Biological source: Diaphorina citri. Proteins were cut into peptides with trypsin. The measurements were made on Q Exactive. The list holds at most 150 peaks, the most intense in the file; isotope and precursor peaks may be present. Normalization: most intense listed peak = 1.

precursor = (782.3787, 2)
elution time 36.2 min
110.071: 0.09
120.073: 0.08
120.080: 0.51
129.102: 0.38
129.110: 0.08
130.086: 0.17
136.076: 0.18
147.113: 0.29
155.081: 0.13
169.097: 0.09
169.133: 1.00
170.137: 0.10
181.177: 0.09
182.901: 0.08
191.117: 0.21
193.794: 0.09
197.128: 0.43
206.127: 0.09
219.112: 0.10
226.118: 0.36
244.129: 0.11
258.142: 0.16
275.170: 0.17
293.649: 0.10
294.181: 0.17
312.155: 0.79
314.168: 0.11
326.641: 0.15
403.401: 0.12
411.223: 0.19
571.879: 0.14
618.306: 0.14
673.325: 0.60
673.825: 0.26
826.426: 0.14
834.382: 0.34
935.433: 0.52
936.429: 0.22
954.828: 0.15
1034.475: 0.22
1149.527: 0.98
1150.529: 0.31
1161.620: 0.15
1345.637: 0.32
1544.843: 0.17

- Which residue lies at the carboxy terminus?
  K (lysine).

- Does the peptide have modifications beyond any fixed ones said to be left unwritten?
  Nope.

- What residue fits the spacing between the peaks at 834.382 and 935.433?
  Observed difference: 101.051. Matching residue: threonine (T). Residue mass: 101.048.

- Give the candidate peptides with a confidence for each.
  FAPVDVTSEEDVQK - firm

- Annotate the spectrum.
  internal PV-CO	169.13
y10	1149.53
internal PVD	312.16
y12 2+	673.33
y8	935.43
F immonium	120.08
internal PV	197.13
y1-H2O	129.10
y7	834.38
y12	1345.64
y10 13C	1150.53
y1	147.11
y12 2+ 13C	673.83
y8 13C	936.43
a2	191.12
internal PVDV	411.22
y2	275.17
y1-NH3	130.09
y2-NH3	258.14
y5	618.31
internal VDV	314.17
b2	219.11
internal PV-CO 13C	170.14
internal AP	169.10

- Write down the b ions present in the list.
  b2.

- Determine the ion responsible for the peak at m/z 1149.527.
  Identity of m/z 1149.527: y10 - the last 10 residues (DVTSEEDVQK), charge 1+.

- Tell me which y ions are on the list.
  y1, y2, y5, y7, y8, y10 and y12.